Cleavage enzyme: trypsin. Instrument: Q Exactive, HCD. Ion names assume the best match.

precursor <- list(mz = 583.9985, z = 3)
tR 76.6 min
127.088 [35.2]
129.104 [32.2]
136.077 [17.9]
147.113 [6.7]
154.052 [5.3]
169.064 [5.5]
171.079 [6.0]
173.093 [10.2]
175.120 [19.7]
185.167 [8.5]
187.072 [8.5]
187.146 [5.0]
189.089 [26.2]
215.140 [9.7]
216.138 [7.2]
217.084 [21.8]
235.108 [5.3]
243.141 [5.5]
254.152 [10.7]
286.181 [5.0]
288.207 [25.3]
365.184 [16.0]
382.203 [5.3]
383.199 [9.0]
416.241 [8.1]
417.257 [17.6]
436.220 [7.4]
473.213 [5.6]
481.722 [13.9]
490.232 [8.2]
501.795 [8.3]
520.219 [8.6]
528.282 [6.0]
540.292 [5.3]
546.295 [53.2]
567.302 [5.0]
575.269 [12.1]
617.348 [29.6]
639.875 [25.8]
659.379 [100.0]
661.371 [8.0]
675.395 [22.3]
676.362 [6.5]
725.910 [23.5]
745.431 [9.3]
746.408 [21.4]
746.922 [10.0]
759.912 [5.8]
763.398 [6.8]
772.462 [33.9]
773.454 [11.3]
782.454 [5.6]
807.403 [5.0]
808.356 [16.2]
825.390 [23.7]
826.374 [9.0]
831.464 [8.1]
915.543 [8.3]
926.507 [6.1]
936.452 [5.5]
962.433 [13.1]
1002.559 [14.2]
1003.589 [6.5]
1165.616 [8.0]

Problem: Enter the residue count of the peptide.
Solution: The peptide is 16 residues long.

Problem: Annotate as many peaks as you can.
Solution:
- immonium Y, 136.077
- b2-H2O, 169.064
- y1, 175.120
- b2, 187.072
- y2, 288.207
- b4-H2O, 383.199
- y9(2+), 501.795
- y5, 617.348
- y11(2+), 639.875
- y12(2+), 675.395
- y13(2+), 725.910
- y6, 745.431
- y14-H2O(2+), 773.454
- y14(2+), 782.454
- y8, 915.543
- y9, 1002.559

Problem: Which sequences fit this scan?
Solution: EGITALYSGLKPTMIR
Estimated confidence: high
Other possibilities: none

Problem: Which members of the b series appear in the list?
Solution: b2.

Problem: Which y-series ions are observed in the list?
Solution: y1, y2, y5, y6, y8, y9, y11, y12, y13 and y14.

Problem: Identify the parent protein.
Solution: Mitochondrial ornithine transporter 1 (SLC25A15, Q9Y619), residues 260 to 275.